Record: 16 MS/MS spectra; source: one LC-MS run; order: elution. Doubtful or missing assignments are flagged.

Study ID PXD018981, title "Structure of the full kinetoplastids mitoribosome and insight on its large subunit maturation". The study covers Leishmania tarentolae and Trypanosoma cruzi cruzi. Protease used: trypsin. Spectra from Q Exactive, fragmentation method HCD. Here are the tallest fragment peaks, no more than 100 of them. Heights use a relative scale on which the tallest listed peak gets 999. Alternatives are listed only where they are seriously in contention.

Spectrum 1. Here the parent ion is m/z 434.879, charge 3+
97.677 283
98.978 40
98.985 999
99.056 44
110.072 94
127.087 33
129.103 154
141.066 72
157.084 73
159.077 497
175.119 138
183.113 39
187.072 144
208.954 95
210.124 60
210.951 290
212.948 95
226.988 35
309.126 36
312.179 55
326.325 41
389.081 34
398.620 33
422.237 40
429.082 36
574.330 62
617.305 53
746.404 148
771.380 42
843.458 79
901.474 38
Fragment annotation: 175.119 [y(1)], 312.179 [y(2)], 746.404 [y(6)], 843.458 [y(7)], 422.237 [y(7)^2], 187.072 [b(2)], 159.077 [a(2)], 110.072 [Imm-H]
Call: DADGTPPSLHHR (confidence 0.90)
Monoisotopic mass: 1301.6113 Da
Share of listed intensity explained: 31%
Organism: Leishmania tarentolae
Measured neutral mass: 1301.615 Da

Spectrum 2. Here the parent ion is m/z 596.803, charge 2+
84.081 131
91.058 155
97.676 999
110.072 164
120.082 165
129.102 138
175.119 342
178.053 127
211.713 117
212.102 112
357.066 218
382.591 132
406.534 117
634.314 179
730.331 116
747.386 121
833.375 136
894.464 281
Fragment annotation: 634.314 [y(5)], 747.386 [y(6)], 894.464 [y(7)], 212.102 [b(2)], 129.102 [y(1)-H2O], 84.081 [Imm-K-NH3], 120.082 [Imm-F]
Call: NPSFISDREK (confidence 0.90)
Monoisotopic mass: 1191.5884 Da
Share of listed intensity explained: 30%
Organism: Leishmania tarentolae
Measured neutral mass: 1191.591 Da

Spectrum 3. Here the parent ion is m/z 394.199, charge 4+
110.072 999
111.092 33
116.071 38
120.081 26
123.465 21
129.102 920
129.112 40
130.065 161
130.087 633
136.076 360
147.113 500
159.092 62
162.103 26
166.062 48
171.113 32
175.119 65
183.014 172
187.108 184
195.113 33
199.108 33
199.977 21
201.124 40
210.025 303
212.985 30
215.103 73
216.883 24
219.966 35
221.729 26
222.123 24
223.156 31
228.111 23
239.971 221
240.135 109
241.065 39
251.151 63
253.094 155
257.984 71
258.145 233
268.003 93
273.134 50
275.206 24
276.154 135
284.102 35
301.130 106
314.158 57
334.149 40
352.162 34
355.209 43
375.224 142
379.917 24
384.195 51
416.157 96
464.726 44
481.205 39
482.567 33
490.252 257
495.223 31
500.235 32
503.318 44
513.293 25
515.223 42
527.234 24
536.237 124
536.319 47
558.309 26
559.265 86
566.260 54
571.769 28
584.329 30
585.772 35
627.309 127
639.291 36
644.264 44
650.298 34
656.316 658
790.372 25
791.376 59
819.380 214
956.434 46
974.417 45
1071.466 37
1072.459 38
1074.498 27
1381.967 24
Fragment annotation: -
Call: no peptide assigned
Measured neutral mass: 1572.767 Da

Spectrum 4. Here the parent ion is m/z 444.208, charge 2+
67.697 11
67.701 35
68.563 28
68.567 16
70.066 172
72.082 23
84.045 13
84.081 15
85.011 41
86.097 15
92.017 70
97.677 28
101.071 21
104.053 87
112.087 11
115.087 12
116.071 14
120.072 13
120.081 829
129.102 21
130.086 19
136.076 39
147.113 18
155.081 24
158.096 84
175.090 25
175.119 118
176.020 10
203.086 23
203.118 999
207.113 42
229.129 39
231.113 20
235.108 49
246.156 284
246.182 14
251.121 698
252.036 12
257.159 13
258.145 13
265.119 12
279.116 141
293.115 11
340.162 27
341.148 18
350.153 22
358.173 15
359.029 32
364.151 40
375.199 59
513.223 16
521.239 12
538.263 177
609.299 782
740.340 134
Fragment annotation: 175.119 [y(1)], 246.156 [y(2)], 375.199 [y(3)], 538.263 [y(4)], 609.299 [y(5)], 740.340 [y(6)], 279.116 [b(2)], 350.153 [b(3)], 229.129 [y(2)-NH3], 358.173 [y(3)-NH3], 521.239 [y(4)-NH3], 251.121 [a(2)], 175.090 [MA-CO internal], 203.086 [MA internal], 207.113 [AY-CO internal], 235.108 [AY internal], 265.119 [YE-CO internal], 293.115 [YE internal], 364.151 [AYE internal], 84.045 [Imm-E-H2O], 104.053 [Imm-M], 112.087 [Imm-R-NH3], 120.081 [Imm-F], 136.076 [Imm-Y]
Call: FMAYEAR (confidence 0.99)
Monoisotopic mass: 886.4007 Da
Share of listed intensity explained: 66%
Organism: Leishmania tarentolae
Measured neutral mass: 886.401 Da

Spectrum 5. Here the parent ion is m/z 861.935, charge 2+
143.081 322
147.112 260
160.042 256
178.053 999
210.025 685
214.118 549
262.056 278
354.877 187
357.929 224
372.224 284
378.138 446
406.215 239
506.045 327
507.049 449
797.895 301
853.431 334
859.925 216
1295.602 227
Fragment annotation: 147.112 [y(1)], 406.215 [y(3)], 1295.602 [y(11)], 143.081 [b(2)], 214.118 [b(3)]
Call: AAAITTSSEEKLDVC(+57.02)K (confidence 0.90)
Monoisotopic mass: 1721.8506 Da
Share of listed intensity explained: 24%
Organism: Leishmania tarentolae
Measured neutral mass: 1721.855 Da

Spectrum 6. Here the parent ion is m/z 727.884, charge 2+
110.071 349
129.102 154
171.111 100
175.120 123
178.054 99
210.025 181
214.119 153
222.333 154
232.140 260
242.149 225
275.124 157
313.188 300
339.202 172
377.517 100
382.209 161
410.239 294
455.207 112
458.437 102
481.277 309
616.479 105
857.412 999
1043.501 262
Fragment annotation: 175.120 [y(1)], 232.140 [y(2)], 857.412 [y(9)], 1043.501 [y(11)], 171.111 [b(2)], 242.149 [b(3)], 313.188 [b(4)], 481.277 [b(6)-H2O], 214.119 [AAA internal]
Call: VAAAVSVPPASSADGR (confidence 0.90)
Monoisotopic mass: 1453.7525 Da
Share of listed intensity explained: 56%
Organism: Leishmania tarentolae
Measured neutral mass: 1453.753 Da

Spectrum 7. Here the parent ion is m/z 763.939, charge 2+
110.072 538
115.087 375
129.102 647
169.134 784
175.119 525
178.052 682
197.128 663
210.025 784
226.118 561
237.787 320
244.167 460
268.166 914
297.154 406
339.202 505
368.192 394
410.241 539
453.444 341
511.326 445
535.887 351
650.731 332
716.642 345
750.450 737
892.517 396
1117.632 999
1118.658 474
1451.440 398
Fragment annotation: 244.167 [y(2)], 511.326 [y(5)], 750.450 [y(8)], 892.517 [y(10)], 1117.632 [y(12)], 339.202 [b(4)], 410.241 [b(5)], 129.102 [y(1)-H2O], 115.087 [a(2)], 268.166 [APV internal], 297.154 [APQ internal], 368.192 [APQA internal]
Call: AAPVAPQAAPAAPVAPK (confidence 0.90)
Monoisotopic mass: 1525.8617 Da
Share of listed intensity explained: 49%
Organism: Leishmania tarentolae
Measured neutral mass: 1525.863 Da

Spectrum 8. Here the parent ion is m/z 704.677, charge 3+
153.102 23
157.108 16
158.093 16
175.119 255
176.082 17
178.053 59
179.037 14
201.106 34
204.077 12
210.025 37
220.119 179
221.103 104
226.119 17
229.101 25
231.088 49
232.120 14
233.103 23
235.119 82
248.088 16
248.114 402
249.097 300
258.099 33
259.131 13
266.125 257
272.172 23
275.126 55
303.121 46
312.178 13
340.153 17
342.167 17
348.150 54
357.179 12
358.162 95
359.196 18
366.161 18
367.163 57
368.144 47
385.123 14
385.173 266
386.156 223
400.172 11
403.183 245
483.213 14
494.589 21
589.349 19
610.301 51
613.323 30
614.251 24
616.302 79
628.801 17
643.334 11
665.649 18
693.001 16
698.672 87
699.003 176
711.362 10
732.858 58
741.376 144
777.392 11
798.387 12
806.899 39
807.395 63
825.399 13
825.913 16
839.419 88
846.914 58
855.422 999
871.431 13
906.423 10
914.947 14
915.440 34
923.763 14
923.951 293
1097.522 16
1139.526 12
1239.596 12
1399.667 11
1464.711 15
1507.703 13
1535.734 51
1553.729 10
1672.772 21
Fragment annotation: 175.119 [y(1)], 312.178 [y(2)], 613.323 [y(5)], 839.419 [y(7)], 741.376 [y(12)^2], 806.899 [y(13)^2], 855.422 [y(14)^2], 923.951 [y(15)^2], 616.302 [y(15)^3], 266.125 [b(2)], 403.183 [b(3)], 157.108 [y(1)-H2O], 158.093 [y(1)-NH3], 1239.596 [y(10)-NH3], 1464.711 [y(12)-NH3], 732.858 [y(12)-NH3^2], 798.387 [y(13)-NH3^2], 846.914 [y(14)-NH3^2], 914.947 [y(15)-H2O^2], 915.440 [y(15)-NH3^2], 248.114 [b(2)-H2O], 249.097 [b(2)-NH3], 385.173 [b(3)-H2O], 386.156 [b(3)-NH3], 483.213 [b(4)-NH3], 614.251 [b(5)-NH3], 698.672 [parent-H2O^3], 699.003 [parent-NH3^3], 201.106 [PM-CO internal], 226.119 [PQ internal], 229.101 [PM internal], 235.119 [HP internal], 275.126 [HH internal], 366.161 [HPM internal], 643.334 [PQFNR internal], 807.395 [y(13)^2 iso1]
Call: QHHPMPQFNRPEVAMHR (confidence 0.99)
Monoisotopic mass: 2111.0054 Da
Share of listed intensity explained: 77%
Organism: Leishmania tarentolae
Measured neutral mass: 2111.009 Da

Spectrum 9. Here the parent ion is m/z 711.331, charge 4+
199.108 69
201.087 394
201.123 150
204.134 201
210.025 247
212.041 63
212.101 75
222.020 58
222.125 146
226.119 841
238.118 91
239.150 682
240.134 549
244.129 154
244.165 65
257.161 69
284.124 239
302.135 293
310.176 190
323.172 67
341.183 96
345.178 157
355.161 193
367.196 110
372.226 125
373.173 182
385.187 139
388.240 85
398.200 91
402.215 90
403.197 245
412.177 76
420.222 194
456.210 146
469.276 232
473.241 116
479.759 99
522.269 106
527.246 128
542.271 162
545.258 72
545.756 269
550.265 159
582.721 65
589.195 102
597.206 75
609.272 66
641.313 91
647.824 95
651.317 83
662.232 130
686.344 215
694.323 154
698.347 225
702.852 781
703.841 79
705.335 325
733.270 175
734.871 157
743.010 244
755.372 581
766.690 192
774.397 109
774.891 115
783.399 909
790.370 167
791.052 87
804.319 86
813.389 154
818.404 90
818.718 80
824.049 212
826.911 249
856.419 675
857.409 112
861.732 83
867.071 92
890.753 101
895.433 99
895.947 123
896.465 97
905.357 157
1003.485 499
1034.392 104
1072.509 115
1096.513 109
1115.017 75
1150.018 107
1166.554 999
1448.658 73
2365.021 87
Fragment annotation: 388.240 [y(3)], 545.756 [y(10)^2], 686.344 [y(13)^2], 734.871 [y(14)^2], 783.399 [y(15)^2], 826.911 [y(16)^2], 895.433 [y(17)^2], 743.010 [y(21)^3], 766.690 [y(22)^3], 790.370 [y(23)^3], 824.049 [y(24)^3], 867.071 [y(25)^3], 890.753 [y(26)^3], 244.129 [b(3)], 373.173 [b(4)], 545.258 [b(6)], 1072.509 [y(10)-H2O], 774.397 [y(15)-H2O^2], 774.891 [y(15)-NH3^2], 818.404 [y(16)-NH3^2], 226.119 [b(3)-H2O], 355.161 [b(4)-H2O], 456.210 [b(5)-H2O], 527.246 [b(6)-H2O], 345.178 [a(4)], 284.124 [TAE-H2O internal], 302.135 [TAE internal]
Call: ATAETAAGGYC(+57.02)HSPPPALPTATGC(+57.02)DGRR (confidence 0.90)
Monoisotopic mass: 2841.2923 Da
Share of listed intensity explained: 33%
Measured neutral mass: 2841.295 Da
Likely interfering peptide: QKYFTGPQYYK (2+, m/z 711.86): 257.161 [b(2)], 310.176 [y(2)], 420.222 [b(3)], 473.241 [y(3)], 698.347 [y(5)], 755.372 [y(6)], 856.419 [y(7)], 1003.485 [y(8)], 1166.554 [y(9)]

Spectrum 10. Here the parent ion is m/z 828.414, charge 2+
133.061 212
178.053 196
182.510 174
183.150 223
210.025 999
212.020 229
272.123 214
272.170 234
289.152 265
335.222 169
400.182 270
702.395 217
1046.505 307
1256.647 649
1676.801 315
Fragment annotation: 272.170 [y(2)], 1046.505 [y(10)], 1256.647 [y(12)], 272.123 [b(3)], 400.182 [b(4)]
Call: VGDQPIEGVTDTTAPR (confidence 0.90)
Monoisotopic mass: 1654.8162 Da
Share of listed intensity explained: 36%
Organism: Leishmania tarentolae
Measured neutral mass: 1654.813 Da

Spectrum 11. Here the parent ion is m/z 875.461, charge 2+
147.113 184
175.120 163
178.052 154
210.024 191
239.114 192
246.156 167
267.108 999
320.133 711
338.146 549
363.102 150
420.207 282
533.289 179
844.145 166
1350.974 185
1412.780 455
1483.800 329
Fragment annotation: 147.113 [y(1)], 420.207 [y(4)], 533.289 [y(5)], 1412.780 [y(14)], 1483.800 [y(15)], 267.108 [b(2)], 338.146 [b(3)], 320.133 [b(3)-H2O], 239.114 [a(2)]
Call: HEAPALQNSAVVLSADK (confidence 0.90)
Monoisotopic mass: 1748.9057 Da
Share of listed intensity explained: 77%
Organism: Leishmania tarentolae
Measured neutral mass: 1748.907 Da

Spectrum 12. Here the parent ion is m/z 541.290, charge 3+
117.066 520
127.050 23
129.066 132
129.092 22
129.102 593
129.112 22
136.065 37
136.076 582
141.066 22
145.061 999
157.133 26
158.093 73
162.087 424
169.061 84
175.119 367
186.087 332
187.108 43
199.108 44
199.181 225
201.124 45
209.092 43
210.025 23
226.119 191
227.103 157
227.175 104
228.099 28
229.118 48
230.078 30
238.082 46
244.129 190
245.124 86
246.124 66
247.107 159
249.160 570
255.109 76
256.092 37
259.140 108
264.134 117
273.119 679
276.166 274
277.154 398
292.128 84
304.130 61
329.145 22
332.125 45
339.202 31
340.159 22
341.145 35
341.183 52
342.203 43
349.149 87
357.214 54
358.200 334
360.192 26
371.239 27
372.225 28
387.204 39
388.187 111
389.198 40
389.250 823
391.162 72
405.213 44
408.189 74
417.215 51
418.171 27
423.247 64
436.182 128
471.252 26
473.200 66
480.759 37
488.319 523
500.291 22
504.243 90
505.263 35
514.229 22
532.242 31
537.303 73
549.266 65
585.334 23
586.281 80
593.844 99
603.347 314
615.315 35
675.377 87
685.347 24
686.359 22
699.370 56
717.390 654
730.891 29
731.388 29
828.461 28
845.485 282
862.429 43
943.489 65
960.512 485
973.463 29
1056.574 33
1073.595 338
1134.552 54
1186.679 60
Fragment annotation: 175.119 [y(1)], 276.166 [y(2)], 389.250 [y(3)], 488.319 [y(4)], 603.347 [y(5)], 717.390 [y(6)], 845.485 [y(7)], 423.247 [y(7)^2], 960.512 [y(8)], 480.759 [y(8)^2], 1073.595 [y(9)], 537.303 [y(9)^2], 1186.679 [y(10)], 593.844 [y(10)^2], 675.377 [y(11)^2], 145.061 [b(2)], 273.119 [b(3)], 436.182 [b(4)], 549.266 [b(5)], 1134.552 [b(10)], 158.093 [y(1)-NH3], 259.140 [y(2)-NH3], 371.239 [y(3)-H2O], 372.225 [y(3)-NH3], 585.334 [y(5)-H2O], 828.461 [y(7)-NH3], 943.489 [y(8)-NH3], 1056.574 [y(9)-NH3], 730.891 [y(12)-NH3^2], 127.050 [b(2)-H2O], 255.109 [b(3)-H2O], 256.092 [b(3)-NH3], 418.171 [b(4)-H2O], 532.242 [b(5)-NH3], 117.066 [a(2)], 245.124 [a(3)], 408.189 [a(4)], 186.087 [GQ internal], 199.181 [LL-CO internal], 201.124 [LD-CO internal], 227.175 [LL internal], 229.118 [LD internal], 230.078 [ND internal], 244.129 [DK internal], 249.160 [YL-CO internal], 264.134 [QY-CO internal], 277.154 [YL internal], 292.128 [QY internal], 329.145 [NDV internal], 342.203 [LLD internal], 349.149 [GQY internal], 357.214 [LDK internal], 405.213 [QYL internal], 473.200 [DKND internal], 505.263 [YLLD internal], 129.112 [Imm-R], 136.076 [Imm-Y], 731.388 [y(12)-NH3^2 iso1]
Call: SGQYLLDKNDVLTR (confidence 0.99)
Monoisotopic mass: 1620.8471 Da
Share of listed intensity explained: 76%
Organism: Leishmania tarentolae
Measured neutral mass: 1620.848 Da

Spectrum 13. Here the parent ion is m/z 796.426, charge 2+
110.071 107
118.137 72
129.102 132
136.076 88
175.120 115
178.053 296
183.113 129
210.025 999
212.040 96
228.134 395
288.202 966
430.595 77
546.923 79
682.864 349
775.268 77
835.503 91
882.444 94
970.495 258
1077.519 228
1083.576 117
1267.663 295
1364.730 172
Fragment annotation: 175.120 [y(1)], 288.202 [y(2)], 970.495 [y(8)], 1083.576 [y(9)], 1267.663 [y(11)], 1364.730 [y(12)], 682.864 [y(12)^2], 228.134 [b(2)], 110.071 [Imm-H]
Call: LNPPSITELHSDLR (confidence 0.90)
Monoisotopic mass: 1590.8366 Da
Share of listed intensity explained: 53%
Organism: Leishmania tarentolae
Measured neutral mass: 1590.837 Da

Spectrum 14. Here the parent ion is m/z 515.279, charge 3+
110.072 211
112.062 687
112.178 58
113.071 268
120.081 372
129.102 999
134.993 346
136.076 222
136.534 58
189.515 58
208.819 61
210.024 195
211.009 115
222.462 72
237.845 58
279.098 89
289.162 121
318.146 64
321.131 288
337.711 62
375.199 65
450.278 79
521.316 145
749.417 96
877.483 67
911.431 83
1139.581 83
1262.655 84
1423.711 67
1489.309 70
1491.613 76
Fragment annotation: 450.278 [y(3)], 521.316 [y(4)], 749.417 [y(6)], 877.483 [y(7)], 1139.581 [y(9)], 129.102 [y(1)-H2O], 120.081 [Imm-F], 136.076 [Imm-Y]
Call: LKYDFQDLAFRK (confidence 0.90)
Monoisotopic mass: 1542.8195 Da
Share of listed intensity explained: 39%
Organism: Leishmania tarentolae
Measured neutral mass: 1542.815 Da

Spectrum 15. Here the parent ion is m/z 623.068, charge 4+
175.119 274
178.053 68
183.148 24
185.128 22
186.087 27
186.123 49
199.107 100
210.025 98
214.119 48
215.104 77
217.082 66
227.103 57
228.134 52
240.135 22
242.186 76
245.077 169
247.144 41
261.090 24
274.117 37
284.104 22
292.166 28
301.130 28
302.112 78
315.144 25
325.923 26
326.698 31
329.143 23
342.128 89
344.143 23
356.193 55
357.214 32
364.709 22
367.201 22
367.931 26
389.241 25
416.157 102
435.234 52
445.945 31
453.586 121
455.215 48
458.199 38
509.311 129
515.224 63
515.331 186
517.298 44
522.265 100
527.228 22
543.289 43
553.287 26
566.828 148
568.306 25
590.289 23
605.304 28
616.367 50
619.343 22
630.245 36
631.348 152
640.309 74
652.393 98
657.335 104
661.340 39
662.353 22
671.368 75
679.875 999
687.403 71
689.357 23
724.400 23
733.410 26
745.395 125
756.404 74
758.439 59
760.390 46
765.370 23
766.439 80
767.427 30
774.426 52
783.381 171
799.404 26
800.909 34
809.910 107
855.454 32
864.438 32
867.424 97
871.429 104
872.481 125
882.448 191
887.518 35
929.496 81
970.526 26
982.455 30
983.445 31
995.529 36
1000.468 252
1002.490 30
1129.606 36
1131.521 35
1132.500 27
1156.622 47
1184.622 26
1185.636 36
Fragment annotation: 175.119 [y(1)], 435.234 [y(3)], 522.265 [y(4)], 509.311 [y(8)^2], 566.828 [y(9)^2], 631.348 [y(10)^2], 679.875 [y(11)^2], 453.586 [y(11)^3], 745.395 [y(12)^2], 809.910 [y(13)^2], 867.424 [y(14)^2], 242.186 [b(2)], 357.214 [b(3)], 543.289 [b(4)], 657.335 [b(5)], 756.404 [b(6)], 871.429 [b(7)], 1000.468 [b(8)], 1131.521 [b(9)], 661.340 [y(5)-NH3], 774.426 [y(6)-NH3], 887.518 [y(7)-NH3], 671.368 [y(11)-NH3^2], 800.909 [y(13)-H2O^2], 640.309 [b(5)-NH3], 982.455 [b(8)-H2O], 983.445 [b(8)-NH3], 186.123 [NV-CO internal], 199.107 [PE-CO internal], 214.119 [NV internal], 215.104 [VD internal], 217.082 [DE-CO internal], 227.103 [PE internal], 245.077 [DE internal], 261.090 [EM internal], 274.117 [DW-CO internal], 301.130 [WN internal], 302.112 [DW internal], 329.143 [NVD internal], 342.128 [PED internal], 344.143 [VDE internal], 416.157 [DWN internal], 455.215 [PEDL internal], 515.224 [DWNV internal]
Call: LKDWNVDEMPEDLLLRSPYR (confidence 0.99)
Monoisotopic mass: 2488.2420 Da
Share of listed intensity explained: 63%
Organism: Leishmania tarentolae
Measured neutral mass: 2488.243 Da
Likely interfering peptide: EVRWPDVINAAVQIEK (3+, m/z 623.01): 389.241 [y(3)], 517.298 [y(4)], 616.367 [y(5)], 687.403 [y(6)], 758.439 [y(7)], 783.381 [b(6)], 872.481 [y(8)], 882.448 [b(7)], 995.529 [b(8)]

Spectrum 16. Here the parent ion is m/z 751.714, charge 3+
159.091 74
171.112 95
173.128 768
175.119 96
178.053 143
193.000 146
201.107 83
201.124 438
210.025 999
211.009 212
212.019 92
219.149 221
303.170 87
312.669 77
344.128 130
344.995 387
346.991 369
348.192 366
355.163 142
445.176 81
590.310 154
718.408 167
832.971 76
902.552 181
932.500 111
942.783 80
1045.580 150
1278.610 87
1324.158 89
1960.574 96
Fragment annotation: 175.119 [y(1)], 590.310 [y(5)], 718.408 [y(6)], 932.500 [y(8)], 1045.580 [y(9)], 201.124 [b(2)], 348.192 [b(3)], 173.128 [a(2)], 344.128 [PMD internal], 445.176 [TPMD internal], 159.091 [Imm-W]
Call: SLFVTPMDMWLDVKGMQVR (confidence 0.90)
Monoisotopic mass: 2252.1156 Da
Share of listed intensity explained: 41%
Organism: Leishmania tarentolae
Measured neutral mass: 2252.120 Da